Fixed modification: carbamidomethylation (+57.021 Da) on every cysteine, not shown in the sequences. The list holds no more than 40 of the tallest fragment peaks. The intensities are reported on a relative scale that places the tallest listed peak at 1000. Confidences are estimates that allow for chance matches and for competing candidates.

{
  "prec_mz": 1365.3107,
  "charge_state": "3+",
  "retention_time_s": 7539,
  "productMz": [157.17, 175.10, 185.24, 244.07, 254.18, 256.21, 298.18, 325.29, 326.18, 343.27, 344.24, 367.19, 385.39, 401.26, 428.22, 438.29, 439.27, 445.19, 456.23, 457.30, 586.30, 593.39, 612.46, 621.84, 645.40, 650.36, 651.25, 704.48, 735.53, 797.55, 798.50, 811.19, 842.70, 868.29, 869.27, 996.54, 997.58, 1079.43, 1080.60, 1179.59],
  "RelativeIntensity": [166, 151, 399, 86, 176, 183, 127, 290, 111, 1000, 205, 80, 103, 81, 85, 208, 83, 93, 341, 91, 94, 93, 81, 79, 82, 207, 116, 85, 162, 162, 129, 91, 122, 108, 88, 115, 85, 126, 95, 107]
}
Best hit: ALASIEDFNDAFGTHFSDEEVDTIGGLVM(ox)QAFGHLPAR - 90%
PTMs: oxidation on M29
Elemental formula: C181H269N47O60S
Precursor error: -1.5 ppm
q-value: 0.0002
Assignments: 175.10 y1, 593.39 y5, 650.36 y6, 797.55 y7, 868.29 y8, 996.54 y9, 621.84 y11^2+, 735.53 y14^2+, 842.70 y16^2+, 1179.59 y22^2+, 185.24 b2, 256.21 b3, 428.22 a5, 157.17 a2 or y1-18, 325.29 y3-18 or b4-18, 343.27 y3 or b4, 438.29 b5-18 or y4-18, 456.23 y4 or b5, 651.25 y6 isotope, 997.58 y9 isotope

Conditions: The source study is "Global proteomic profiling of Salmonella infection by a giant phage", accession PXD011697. Experimental condition: organism: Salmonella enterica serovar Typhimurium; material: cells; medium: M9CA medium with glucose. Peptides were generated by digestion with trypsin. Mass spectrometer used: Orbitrap Fusion Lumos. Expect fragment mass errors of up to 0.5 m/z.